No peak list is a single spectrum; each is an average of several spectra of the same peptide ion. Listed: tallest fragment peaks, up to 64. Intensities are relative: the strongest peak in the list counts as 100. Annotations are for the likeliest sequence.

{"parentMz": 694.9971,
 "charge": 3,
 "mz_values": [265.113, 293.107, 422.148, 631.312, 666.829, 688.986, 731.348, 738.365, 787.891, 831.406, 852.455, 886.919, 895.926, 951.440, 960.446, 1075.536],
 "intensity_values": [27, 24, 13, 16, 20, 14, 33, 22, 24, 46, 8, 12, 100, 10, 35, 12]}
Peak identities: {"895.926": "y15(2+)", "831.406": "y14(2+)", "960.446": "y16(2+)", "731.348": "y12(2+)", "265.113": "a2", "293.107": "b2", "787.891": "y13(2+)", "738.365": "y6", "666.829": "y11(2+)", "631.312": "y10(2+)", "688.986": "p-18(3+)", "422.148": "b3", "1075.536": "y9", "886.919": "y15-18(2+)", "951.440": "y16-18(2+)"}
Suggested sequence: YEESLEAWSHLADIYTR
Confidence: 0.99
Elemental formula: C94H135N23O31; Theoretical neutral mass: 2081.9694 Da; Cleavages seen: 9 of 16; Order taken from the database: S9-L11, A12-R17

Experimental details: Organism of origin: Zea mays. MS2 fragmentation method: CID.